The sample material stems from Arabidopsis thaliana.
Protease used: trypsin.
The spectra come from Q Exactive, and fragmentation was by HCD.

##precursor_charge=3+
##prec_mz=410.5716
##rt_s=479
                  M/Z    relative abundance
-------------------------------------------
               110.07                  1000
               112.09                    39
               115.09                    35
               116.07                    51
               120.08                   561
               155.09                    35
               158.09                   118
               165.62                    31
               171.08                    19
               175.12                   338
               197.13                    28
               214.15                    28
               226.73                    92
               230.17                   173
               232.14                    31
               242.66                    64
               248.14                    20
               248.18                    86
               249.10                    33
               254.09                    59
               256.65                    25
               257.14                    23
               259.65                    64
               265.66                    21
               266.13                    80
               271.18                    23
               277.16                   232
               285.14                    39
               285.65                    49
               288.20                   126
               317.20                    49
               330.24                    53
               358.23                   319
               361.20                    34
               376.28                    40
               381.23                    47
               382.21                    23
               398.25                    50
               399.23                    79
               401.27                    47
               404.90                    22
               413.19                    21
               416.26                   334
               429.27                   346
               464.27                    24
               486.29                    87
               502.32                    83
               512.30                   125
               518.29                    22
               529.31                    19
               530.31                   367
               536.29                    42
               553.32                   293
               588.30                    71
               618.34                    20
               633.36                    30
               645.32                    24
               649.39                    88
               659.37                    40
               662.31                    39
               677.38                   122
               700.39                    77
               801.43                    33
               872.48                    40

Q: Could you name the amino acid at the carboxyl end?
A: R = arginine.

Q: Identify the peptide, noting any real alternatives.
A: (+229.16)-QATFHQLR (90%)

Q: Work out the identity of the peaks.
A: 175.12 = y1+; 288.20 = y2+; 416.26 = y3+; 553.32 = y4+; 277.16 = y4++; 700.39 = y5+; 801.43 = y6+; 872.48 = y7+; 358.23 = b1+; 429.27 = b2+; 530.31 = b3+; 677.38 = b4+; 158.09 = y1-NH3+; 271.18 = y2-NH3+; 398.25 = y3-H2O+; 399.23 = y3-NH3+; 536.29 = y4-NH3+; 512.30 = b3-H2O+; 659.37 = b4-H2O+; 330.24 = a1+; 401.27 = a2+; 502.32 = a3+; 649.39 = a4+; 404.90 = precursor-NH3+++; 257.14 = int. FH-CO; 266.13 = int. HQ; 285.14 = int. FH; 413.19 = int. FHQ; 110.07 = imm. H; 112.09 = imm. R-NH3; 120.08 = imm. F; 230.17 = intact tag

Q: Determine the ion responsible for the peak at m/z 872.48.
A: The ion observed at m/z 872.48 is y7+. It represents the last 7 residues (ATFHQLR), charge 1+.

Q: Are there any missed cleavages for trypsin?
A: Count: 0.

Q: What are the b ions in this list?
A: b1, b2, b3 and b4.

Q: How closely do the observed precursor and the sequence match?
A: The error is +4.1 ppm relative to the theoretical m/z of 410.5699.